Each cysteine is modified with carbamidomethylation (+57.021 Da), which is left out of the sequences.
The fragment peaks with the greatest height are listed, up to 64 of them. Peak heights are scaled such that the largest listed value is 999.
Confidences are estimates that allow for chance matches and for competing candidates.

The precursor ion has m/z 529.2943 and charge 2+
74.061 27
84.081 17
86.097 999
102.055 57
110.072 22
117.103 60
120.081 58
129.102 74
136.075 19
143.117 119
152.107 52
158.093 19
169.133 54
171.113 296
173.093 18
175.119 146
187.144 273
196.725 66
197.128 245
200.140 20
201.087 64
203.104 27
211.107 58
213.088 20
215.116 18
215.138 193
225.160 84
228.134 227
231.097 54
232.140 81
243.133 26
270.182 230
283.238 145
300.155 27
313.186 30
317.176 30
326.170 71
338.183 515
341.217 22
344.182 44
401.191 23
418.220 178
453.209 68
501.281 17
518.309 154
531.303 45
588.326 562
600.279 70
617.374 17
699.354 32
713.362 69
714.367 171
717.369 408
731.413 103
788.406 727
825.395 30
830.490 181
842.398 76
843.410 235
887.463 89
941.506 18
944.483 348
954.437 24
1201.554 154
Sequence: LGVAEGIWGR - 0.99
Elemental formula: C48H76N14O13; Explained intensity: 51%; Bond coverage: 8 of 9; From protein: Thioredoxin domain-containing protein (SMACR_00107, A0A8S8ZVR6); Location: 166-175; Precursor neutral mass: 1056.574 Da; Residues the ladder does not order: L1-G2
Assigned peaks:
74.061 27 none
84.081 17 none
86.097 999 imm(L/I)
102.055 57 imm(E)
110.072 22 none
117.103 60 none
120.081 58 none
129.102 74 none
136.075 19 none
143.117 119 a2
152.107 52 none
158.093 19 y1-NH3
169.133 54 none
171.113 296 b2
173.093 18 internal AE-CO
175.119 146 y1
187.144 273 none
196.725 66 none
197.128 245 none
200.140 20 none
201.087 64 internal AE
203.104 27 none
211.107 58 none
213.088 20 none
215.116 18 y2-NH3
215.138 193 none
225.160 84 none
228.134 227 internal GVA
231.097 54 none
232.140 81 y2
243.133 26 none
270.182 230 b3
283.238 145 none
300.155 27 internal VAE
313.186 30 none
317.176 30 none
326.170 71 none
338.183 515 none
341.217 22 b4
344.182 44 none
401.191 23 y3-NH3
418.220 178 y3
453.209 68 none
501.281 17 none
518.309 154 none
531.303 45 y4
588.326 562 y5
600.279 70 none
617.374 17 none
699.354 32 y6-H2O
713.362 69 none
714.367 171 none
717.369 408 y6
731.413 103 none
788.406 727 y7
825.395 30 none
830.490 181 none
842.398 76 none
843.410 235 none
887.463 89 none
941.506 18 none
944.483 348 none
954.437 24 none
1201.554 154 none
Likely interfering peptide: LTELFDYR (2+), giving b2 215.138, y2 338.183, b3 344.182, y3 453.209, y4 600.279, y5 713.362

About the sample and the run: The biological material was derived from Sordaria macrospora. Experimental condition: strain: R19027 (wild type); genotype: wild type; genome: PRJNA391581; material: mycelium; time: 7 days; medium: BMM liquid medium; method: trypsin digestion, pH 8. For digestion, trypsin was used.